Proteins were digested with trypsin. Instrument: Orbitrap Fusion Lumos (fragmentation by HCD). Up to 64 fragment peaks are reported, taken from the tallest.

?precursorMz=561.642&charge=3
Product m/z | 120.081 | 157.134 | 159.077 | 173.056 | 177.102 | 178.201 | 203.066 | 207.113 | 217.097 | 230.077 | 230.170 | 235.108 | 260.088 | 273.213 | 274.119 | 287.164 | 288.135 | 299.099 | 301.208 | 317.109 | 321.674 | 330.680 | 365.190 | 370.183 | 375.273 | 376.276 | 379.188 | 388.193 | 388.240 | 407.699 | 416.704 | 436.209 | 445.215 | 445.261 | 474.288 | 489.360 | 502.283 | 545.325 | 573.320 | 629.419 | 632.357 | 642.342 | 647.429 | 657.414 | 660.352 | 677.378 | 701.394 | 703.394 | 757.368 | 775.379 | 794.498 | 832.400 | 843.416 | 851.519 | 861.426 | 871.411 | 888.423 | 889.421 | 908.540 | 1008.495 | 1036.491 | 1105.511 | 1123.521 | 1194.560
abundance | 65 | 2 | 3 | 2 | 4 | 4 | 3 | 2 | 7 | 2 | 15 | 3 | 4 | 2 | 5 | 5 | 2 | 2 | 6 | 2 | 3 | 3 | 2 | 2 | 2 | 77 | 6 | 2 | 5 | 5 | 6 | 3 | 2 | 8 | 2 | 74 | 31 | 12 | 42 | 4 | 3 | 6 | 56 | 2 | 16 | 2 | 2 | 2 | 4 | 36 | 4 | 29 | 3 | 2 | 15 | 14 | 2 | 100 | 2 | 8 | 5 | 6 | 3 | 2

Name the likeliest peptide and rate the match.
(tmt)-ASGGASDGGFSAIK(tmt) (secure, 99%)

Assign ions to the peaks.
376.28 y1, 489.36 y2, 647.43 y4, 794.50 y5, 851.52 y6, 908.54 y7, 301.21 b1, 388.24 b2, 445.26 b3, 502.28 b4, 573.32 b5, 660.35 b6, 775.38 b7, 832.40 b8, 889.42 b9, 1036.49 b10, 1123.52 b11, 1194.56 b12, 629.42 y4-H2O, 642.34 b6-H2O, 757.37 b7-H2O, 871.41 b9-H2O, 1105.51 b11-H2O, 273.21 a1, 474.29 a4, 545.33 a5, 632.36 a6, 861.43 a9, 1008.50 a10, 159.08 int. AS, 173.06 int. DG, 203.07 int. SD, 207.11 int. FS-CO, 217.10 int. FS-H2O, 230.08 int. DGG, 235.11 int. FS, 260.09 int. SDG, 317.11 int. SDGG, 120.08 Imm-F, 230.17 whole tag

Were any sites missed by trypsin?
Missed cleavages: none.